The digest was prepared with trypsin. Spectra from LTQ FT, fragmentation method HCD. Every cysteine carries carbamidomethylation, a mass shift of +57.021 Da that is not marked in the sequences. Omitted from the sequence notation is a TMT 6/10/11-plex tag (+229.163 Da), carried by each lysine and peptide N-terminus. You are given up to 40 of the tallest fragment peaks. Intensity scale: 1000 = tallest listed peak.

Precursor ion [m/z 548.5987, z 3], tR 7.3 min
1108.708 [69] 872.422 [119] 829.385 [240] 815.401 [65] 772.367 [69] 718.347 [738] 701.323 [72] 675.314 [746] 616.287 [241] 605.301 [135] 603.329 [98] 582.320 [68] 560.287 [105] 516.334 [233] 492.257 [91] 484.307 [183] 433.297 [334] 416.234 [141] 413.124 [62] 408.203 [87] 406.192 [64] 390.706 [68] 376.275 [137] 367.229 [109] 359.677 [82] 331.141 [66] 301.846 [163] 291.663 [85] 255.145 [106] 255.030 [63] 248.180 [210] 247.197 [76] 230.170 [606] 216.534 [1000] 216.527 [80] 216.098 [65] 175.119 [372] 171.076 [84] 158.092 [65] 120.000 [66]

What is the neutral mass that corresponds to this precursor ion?
M = (m/z − 1.00728) × 3 = 1642.774 Da.

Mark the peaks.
{"158.09": "y1-NH3+", "171.08": "internal P(+15.99)G", "175.12": "y1+", "230.17": "cleaved tag", "359.68": "y7++", "408.20": "y8++", "416.23": "b2+", "560.29": "b4+", "605.30": "y6+", "675.31": "b5+", "701.32": "y7-NH3+", "718.35": "y7+", "772.37": "b6+", "815.40": "y8+", "829.39": "b7+", "872.42": "y9+"}

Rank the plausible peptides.
GESGDPGPP(+15.99)GSTGQR
Posterior probability: 90%

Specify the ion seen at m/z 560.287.
m/z 560.287 is identified as b4+, representing the first 4 residues (GESG), charge 1+.

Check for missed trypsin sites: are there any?
Count: 0.